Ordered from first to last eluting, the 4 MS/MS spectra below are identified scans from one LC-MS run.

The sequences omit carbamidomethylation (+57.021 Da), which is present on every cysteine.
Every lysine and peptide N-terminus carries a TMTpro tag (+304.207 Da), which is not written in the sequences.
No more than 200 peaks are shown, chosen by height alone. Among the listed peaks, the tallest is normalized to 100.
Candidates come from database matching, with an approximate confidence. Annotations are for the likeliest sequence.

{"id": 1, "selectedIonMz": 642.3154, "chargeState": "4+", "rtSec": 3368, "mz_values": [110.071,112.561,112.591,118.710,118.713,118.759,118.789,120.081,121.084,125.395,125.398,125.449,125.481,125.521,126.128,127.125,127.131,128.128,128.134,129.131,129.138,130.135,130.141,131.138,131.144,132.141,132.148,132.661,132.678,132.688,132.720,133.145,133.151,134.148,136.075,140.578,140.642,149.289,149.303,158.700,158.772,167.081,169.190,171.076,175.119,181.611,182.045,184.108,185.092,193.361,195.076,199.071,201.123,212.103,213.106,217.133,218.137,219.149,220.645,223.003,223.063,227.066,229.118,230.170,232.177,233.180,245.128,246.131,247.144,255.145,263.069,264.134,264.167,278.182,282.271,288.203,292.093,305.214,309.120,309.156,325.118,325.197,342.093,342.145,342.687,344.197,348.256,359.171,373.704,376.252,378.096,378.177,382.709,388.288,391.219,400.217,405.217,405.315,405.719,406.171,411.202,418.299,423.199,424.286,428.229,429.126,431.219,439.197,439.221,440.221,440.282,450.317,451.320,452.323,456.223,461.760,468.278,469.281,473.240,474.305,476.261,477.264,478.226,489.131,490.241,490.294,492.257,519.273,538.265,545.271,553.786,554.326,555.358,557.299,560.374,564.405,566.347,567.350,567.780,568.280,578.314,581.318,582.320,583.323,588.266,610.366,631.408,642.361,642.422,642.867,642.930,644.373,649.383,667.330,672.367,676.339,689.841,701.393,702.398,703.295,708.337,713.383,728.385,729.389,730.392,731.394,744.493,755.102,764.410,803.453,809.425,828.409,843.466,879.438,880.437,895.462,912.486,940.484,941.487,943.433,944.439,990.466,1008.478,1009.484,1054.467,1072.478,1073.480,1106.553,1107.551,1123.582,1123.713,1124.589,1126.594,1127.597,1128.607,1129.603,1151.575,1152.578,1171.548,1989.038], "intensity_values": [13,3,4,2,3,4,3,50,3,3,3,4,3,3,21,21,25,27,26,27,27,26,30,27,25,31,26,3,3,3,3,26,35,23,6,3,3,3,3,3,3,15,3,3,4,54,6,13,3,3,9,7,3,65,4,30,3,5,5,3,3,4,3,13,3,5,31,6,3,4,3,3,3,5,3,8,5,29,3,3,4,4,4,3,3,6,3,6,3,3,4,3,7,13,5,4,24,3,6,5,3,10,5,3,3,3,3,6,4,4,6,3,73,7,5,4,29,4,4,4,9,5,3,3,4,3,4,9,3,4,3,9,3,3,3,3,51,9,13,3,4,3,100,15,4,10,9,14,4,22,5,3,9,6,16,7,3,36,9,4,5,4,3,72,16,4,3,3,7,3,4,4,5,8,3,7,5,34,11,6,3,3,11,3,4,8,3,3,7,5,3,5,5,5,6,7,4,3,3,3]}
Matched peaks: y1 +K 451.320; y2 +D 566.347; y3 +M[Oxidation] 713.383; y4 +D 828.409; y5 +D 943.433; y6 +E 1072.478; y7 +V 1171.548; y9++ +PF 708.337; b1 +Y 468.278; b2 +N 582.320; b3 +F 729.389; b5 +PN 940.484; b7 +PN 1151.575; y3-CH4SO 649.383; y4-CH4SO 764.410; y5-CH4SO 879.438; y6-CH4SO 1008.478; y6-H2O 1054.467; y7-CH4SO 1107.551; y9-CH4SO++ 676.339; a1 440.282; a2 554.326; a3 701.393; a5 912.486; a7 1123.582; int(PN-CO) 184.108; int(VE-CO) 201.123; int(PN) 212.103; int(FP-CO) 217.133; int(FV-CO) 219.149; int(VE) 229.118; int(FP) 245.128; int(FV) 247.144; int(DM[Oxidation]) 263.069; int(PNP) 309.156; int(PFV) 344.197; int(NFP) 359.171; int(DDM[Oxidation]) 378.096; int(PNPN) 423.199; int(FPNP) 456.223; int(PFVE) 473.240; int(PFVED) 588.266; int(PFVEDD) 703.295; Imm-F 120.081; Imm-Y 136.075; cleaved tag 305.214; reporter 126.128; reporter 127.125; reporter 127.131; reporter 128.128; reporter 128.134; reporter 129.131; reporter 129.138; reporter 130.135; reporter 130.141; reporter 131.138; reporter 131.144; reporter 132.141; reporter 132.148; reporter 133.145; reporter 133.151; reporter 134.148; Imm-F isotope 121.084; int(PN) isotope 213.106; int(FP-CO) isotope 218.137; int(FP) isotope 246.131; y1 isotope 452.323; b1 isotope 469.281; y2 isotope 567.350; b2 isotope 583.323; a3 isotope 702.398; b3 isotope 730.392; b3 2nd isotope 731.394; y5-CH4SO isotope 880.437; b5 isotope 941.487; y5 isotope 944.439; y6-CH4SO isotope 1009.484; y6 isotope 1073.480; a7 isotope 1124.589; b7 isotope 1152.578
Leading candidate: YNFPNPNPFVEDDM[Oxidation]DK (99%)
Error: -0.7 ppm

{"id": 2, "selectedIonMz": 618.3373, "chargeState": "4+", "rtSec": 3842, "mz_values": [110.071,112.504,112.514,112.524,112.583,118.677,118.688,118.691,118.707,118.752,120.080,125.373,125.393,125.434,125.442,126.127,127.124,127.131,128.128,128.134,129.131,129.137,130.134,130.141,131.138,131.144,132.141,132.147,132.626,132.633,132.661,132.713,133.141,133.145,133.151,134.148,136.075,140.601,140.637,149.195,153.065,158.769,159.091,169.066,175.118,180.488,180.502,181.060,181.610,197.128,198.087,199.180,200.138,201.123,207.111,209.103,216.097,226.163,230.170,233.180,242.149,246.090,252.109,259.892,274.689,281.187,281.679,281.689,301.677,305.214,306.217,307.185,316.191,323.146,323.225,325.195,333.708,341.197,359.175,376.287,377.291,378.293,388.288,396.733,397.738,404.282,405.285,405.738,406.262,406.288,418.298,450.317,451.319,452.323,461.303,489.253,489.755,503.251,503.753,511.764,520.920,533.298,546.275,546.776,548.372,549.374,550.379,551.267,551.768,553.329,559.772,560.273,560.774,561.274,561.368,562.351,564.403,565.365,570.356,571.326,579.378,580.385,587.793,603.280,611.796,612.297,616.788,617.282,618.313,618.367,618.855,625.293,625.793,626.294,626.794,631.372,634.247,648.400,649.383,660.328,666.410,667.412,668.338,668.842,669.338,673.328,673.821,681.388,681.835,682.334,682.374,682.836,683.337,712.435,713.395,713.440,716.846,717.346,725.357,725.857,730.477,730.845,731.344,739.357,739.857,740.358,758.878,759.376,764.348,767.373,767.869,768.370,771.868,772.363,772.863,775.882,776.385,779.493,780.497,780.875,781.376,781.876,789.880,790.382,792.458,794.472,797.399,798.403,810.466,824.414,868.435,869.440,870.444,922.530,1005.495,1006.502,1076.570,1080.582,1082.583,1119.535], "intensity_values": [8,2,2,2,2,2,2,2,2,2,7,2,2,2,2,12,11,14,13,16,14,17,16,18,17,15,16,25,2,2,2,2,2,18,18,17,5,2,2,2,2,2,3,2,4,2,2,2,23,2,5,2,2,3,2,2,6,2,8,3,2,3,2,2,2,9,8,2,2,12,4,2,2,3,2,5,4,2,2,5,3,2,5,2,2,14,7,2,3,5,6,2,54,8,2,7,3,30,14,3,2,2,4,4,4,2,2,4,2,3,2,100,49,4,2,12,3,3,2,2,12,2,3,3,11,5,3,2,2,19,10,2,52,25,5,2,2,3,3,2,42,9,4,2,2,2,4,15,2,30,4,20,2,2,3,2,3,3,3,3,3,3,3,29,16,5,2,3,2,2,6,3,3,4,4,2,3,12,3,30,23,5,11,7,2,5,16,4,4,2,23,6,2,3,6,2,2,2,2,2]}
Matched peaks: y1 +K 451.319; y1++ 226.163; y2 +Q 579.378; y3 +S 666.410; y3++ 333.708; y4 +I 779.493; b1 +V 404.282; b3 +YD 682.374; b4 +D 797.399; b5 +A 868.435; b6 +H 1005.495; b6++ 503.251; b7 +N 1119.535; b7++ 560.273; b8++ +M 625.793; b9++ +L 682.334; b10++ +N 739.357; b11++ +T 789.880; y2-H2O 561.368; y2-NH3 562.351; y2-NH3++ 281.679; y3-H2O 648.400; y3-NH3 649.383; y3-NH3++ 325.195; b7-H2O++ 551.267; b9-H2O++ 673.328; b9-NH3++ 673.821; b10-NH3++ 730.845; b11-H2O++ 780.875; a1 376.287; int(NT-H2O) 198.087; int(IS) 201.123; int(AH) 209.103; int(NT) 216.097; int(NM) 246.090; int(HN) 252.109; int(AHN) 323.146; int(NML) 359.175; Imm-H 110.071; Imm-Y 136.075; cleaved tag 305.214; reporter 126.127; reporter 127.124; reporter 127.131; reporter 128.128; reporter 128.134; reporter 129.131; reporter 129.137; reporter 130.134; reporter 130.141; reporter 131.138; reporter 131.144; reporter 132.141; reporter 132.147; reporter 133.141; reporter 133.145; reporter 133.151; reporter 134.148; cleaved tag isotope 306.217; a1 isotope 377.291; b1 isotope 405.285; y1 isotope 452.323; b6++ isotope 503.753; b7-H2O++ isotope 551.768; b7++ isotope 560.774; b7++ 2nd isotope 561.274; y2 isotope 580.385; b8++ isotope 626.294; b8++ 2nd isotope 626.794; y3 isotope 667.412; b9++ isotope 682.836; b9++ 2nd isotope 683.337; b10-NH3++ isotope 731.344; b10++ isotope 739.857; b10++ 2nd isotope 740.358; y4 isotope 780.497; b11-H2O++ isotope 781.376; b11-H2O++ 2nd isotope 781.876; b11++ isotope 790.382; b4 isotope 798.403; b5 isotope 869.440; b5 2nd isotope 870.444; b6 isotope 1006.502
Leading candidate: VYDDAHNMLNTLISQK (99%)
Error: +0.7 ppm

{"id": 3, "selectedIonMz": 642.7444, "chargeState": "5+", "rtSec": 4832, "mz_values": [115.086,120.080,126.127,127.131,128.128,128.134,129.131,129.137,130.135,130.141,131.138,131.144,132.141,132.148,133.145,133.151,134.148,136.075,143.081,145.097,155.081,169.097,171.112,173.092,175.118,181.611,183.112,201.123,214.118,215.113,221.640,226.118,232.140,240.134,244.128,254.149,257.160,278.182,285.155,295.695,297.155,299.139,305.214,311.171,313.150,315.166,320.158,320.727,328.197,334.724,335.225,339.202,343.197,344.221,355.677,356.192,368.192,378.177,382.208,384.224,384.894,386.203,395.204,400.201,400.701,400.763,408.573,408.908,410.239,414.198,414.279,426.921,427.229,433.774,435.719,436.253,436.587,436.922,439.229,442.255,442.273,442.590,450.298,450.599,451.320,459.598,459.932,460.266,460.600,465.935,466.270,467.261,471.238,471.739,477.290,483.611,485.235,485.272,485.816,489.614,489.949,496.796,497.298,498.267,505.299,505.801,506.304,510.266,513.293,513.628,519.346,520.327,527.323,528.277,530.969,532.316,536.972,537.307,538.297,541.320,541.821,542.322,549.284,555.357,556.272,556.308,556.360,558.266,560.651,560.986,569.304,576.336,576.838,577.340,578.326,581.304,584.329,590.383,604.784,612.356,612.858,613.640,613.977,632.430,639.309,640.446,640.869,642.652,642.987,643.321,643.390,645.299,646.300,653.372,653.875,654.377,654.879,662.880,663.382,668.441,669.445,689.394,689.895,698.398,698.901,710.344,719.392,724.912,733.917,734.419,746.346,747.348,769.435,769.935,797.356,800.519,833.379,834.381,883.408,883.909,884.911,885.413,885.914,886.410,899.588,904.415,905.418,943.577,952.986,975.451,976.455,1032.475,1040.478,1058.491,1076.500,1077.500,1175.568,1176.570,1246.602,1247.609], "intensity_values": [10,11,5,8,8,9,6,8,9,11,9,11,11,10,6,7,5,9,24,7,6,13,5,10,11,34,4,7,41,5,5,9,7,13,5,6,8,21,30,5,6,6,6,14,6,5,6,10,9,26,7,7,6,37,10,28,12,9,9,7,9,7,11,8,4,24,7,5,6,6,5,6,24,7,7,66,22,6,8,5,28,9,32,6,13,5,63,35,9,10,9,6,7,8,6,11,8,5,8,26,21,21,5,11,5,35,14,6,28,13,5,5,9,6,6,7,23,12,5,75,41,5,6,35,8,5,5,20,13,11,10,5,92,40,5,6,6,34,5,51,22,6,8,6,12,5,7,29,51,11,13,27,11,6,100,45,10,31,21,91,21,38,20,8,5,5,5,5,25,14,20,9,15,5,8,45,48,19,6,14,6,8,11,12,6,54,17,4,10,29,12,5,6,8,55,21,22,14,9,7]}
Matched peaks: y1 +R 175.118; y2 +G 232.140; y3 +Y 395.204; y4 +Y 558.266; y5 +S 645.299; y6 +T 746.346; y7 +S 833.379; y8 +A 904.415; y9 +A 975.451; y10 +T 1076.500; y11 +V 1175.568; y12 +A 1246.602; b1 +H 442.273; b1++ 221.640; b2 +L 555.357; b2++ 278.182; b3 +L 668.441; b3++ 334.724; b5++ +PT 433.774; b6++ +S 477.290; b7++ +G 505.801; b8++ +A 541.320; b9++ +A 576.838; b10++ +A 612.356; b11++ +T 662.880; b12++ +A 698.398; b13++ +A 733.917; b14++ +A 769.435; y2-NH3 215.113; y3-NH3 378.177; y10-H2O 1058.491; b7-H2O++ 496.796; b8-H2O++ 532.316; b11-H2O++ 653.875; b12-H2O++ 689.394; b13-H2O++ 724.912; a1 414.279; a3 640.446; int(AA-CO) 115.086; int(AA) 143.081; int(AT-CO) 145.097; int(AT-H2O) 155.081; int(AV) 171.112; int(AT) 173.092; int(VT-H2O) 183.112; int(VT) 201.123; int(AAA) 214.118; int(AAT-H2O) 226.118; int(AAT) 244.128; int(AAAA) 285.155; int(AAAT) 315.166; int(AAVT) 343.197; int(PTSGA) 414.198; int(PTSGAA) 485.235; Imm-Y 136.075; cleaved tag 305.214; reporter 126.127; reporter 127.131; reporter 128.128; reporter 128.134; reporter 129.131; reporter 129.137; reporter 130.135; reporter 130.141; reporter 131.138; reporter 131.144; reporter 132.141; reporter 132.148; reporter 133.145; reporter 133.151; reporter 134.148; b3++ isotope 335.225; b7-H2O++ isotope 497.298; b7++ isotope 506.304; b8++ isotope 541.821; b8++ 2nd isotope 542.322; b2 isotope 556.360; b9++ isotope 577.340; b10++ isotope 612.858; y5 isotope 646.300; b11-H2O++ isotope 654.377; b11-H2O++ 2nd isotope 654.879; b11++ isotope 663.382; b3 isotope 669.445; b12-H2O++ isotope 689.895; b12++ isotope 698.901; b13++ isotope 734.419; y6 isotope 747.348; b14++ isotope 769.935; y7 isotope 834.381; y8 isotope 905.418; y9 isotope 976.455; y10 isotope 1077.500; y11 isotope 1176.570; y12 isotope 1247.609
Leading candidate: HLLPTSGAAATAAAAAAAAAAVTAASTSYYGR (99%)
Error: +1.7 ppm

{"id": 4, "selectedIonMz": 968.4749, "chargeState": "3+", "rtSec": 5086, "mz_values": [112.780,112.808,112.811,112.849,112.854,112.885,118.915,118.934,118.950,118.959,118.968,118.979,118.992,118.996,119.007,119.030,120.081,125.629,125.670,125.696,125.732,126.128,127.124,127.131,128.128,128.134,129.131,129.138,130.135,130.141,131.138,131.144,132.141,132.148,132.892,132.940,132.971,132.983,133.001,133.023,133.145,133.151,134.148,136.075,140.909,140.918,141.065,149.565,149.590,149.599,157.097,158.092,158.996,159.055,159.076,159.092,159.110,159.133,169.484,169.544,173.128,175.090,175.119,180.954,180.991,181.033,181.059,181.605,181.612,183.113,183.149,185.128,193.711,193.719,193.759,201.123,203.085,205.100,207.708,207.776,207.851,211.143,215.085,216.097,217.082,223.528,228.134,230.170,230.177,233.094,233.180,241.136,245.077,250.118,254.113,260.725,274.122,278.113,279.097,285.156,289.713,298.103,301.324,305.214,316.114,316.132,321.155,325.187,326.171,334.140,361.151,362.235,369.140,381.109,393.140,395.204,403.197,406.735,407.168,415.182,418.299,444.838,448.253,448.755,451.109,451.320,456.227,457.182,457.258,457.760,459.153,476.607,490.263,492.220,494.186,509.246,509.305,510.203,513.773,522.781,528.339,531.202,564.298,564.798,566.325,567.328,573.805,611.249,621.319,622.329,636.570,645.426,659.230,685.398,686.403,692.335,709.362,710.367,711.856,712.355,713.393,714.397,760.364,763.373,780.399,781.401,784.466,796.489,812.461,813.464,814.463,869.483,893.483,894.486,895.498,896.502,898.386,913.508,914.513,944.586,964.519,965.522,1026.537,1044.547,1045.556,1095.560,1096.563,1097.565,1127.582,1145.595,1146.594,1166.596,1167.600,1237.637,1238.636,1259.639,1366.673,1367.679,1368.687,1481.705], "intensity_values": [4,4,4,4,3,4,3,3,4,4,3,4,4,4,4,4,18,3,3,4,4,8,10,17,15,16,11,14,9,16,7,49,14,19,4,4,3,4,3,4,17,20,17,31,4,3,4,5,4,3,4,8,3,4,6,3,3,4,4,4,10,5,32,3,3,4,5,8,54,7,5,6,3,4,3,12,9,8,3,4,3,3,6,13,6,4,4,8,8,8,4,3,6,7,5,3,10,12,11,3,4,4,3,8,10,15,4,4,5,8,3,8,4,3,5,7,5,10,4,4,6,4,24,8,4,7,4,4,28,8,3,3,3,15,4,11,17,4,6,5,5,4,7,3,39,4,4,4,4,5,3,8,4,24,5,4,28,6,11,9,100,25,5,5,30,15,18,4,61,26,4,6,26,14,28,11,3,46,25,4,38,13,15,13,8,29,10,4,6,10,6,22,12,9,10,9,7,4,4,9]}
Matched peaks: y1 +R 175.119; y3 +GY 395.204; y4 +N 509.246; y5 +L 622.329; y6 +S 709.362; y7 +A 780.399; y8 +I 893.483; y9 +A 964.519; y10 +M 1095.560; y11 +A 1166.596; y12 +A 1237.637; y13 +E 1366.673; y14 +D 1481.705; b1 +G 362.235; b2 +F 509.305; b3 +G 566.325; b4 +F 713.393; b5 +V 812.461; b6 +T 913.508; b7 +M 1044.547; b8 +T 1145.595; b9 +N 1259.639; y1-NH3 158.092; y2-NH3 321.155; y4-NH3 492.220; y6-NH3 692.335; y7-NH3 763.373; b6-H2O 895.498; b7-H2O 1026.537; b8-H2O 1127.582; a4 685.398; a5 784.466; int(AS-H2O) 141.065; int(AS) 159.076; int(VT-CO) 173.128; int(AM-CO) 175.090; int(VT-H2O) 183.113; int(AI) 185.128; int(VT) 201.123; int(AM) 203.085; int(TM-CO) 205.100; int(TM-H2O) 215.085; int(TN) 216.097; int(DE-CO) 217.082; int(LN) 228.134; int(TM) 233.094; int(DE) 245.077; int(NY-CO) 250.118; int(AAM) 274.122; int(NY) 278.113; int(YD) 279.097; int(LNG) 285.156; int(DEA-H2O) 298.103; int(DEA) 316.114; int(TMT-H2O) 316.132; int(TMT) 334.140; int(NYD) 393.140; int(TNYD) 494.186; int(MTNY) 510.203; Imm-F 120.081; Imm-Y 136.075; cleaved tag 305.214; reporter 126.128; reporter 127.124; reporter 127.131; reporter 128.128; reporter 128.134; reporter 129.131; reporter 129.138; reporter 130.135; reporter 130.141; reporter 131.138; reporter 131.144; reporter 132.141; reporter 132.148; reporter 133.145; reporter 133.151; reporter 134.148; b3 isotope 567.328; a4 isotope 686.403; y6 isotope 710.367; b4 isotope 714.397; y7 isotope 781.401; b5 isotope 813.464; b5 2nd isotope 814.463; y8 isotope 894.486; b6-H2O isotope 896.502; b6 isotope 914.513; y9 isotope 965.522; b7 isotope 1045.556; y10 isotope 1096.563; y10 2nd isotope 1097.565; b8 isotope 1146.594; y11 isotope 1167.600; y12 isotope 1238.636; y13 isotope 1367.679; y13 2nd isotope 1368.687
Leading candidate: GFGFVTMTNYDEAAMAIASLNGYR (99%)
Error: +2.6 ppm

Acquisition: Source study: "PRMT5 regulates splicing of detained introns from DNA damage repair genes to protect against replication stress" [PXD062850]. The sample analysed here came from Homo sapiens. The study asks why Merkel cell carcinoma cells are sensitive to PRMT5 inhibition. Cells were treated with a PRMT5 inhibitor for 4, 8 or 12 days and profiled by multiplexed TMT proteomics, alongside CRISPR screening and transcriptome analysis of detained intron splicing. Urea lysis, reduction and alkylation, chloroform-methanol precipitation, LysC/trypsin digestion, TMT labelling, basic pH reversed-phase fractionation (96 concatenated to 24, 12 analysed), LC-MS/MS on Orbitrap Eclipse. Conditions of this sample: material: Merkel cell carcinoma cells. Digestion protease: trypsin. Run on Orbitrap Eclipse, fragmented with HCD.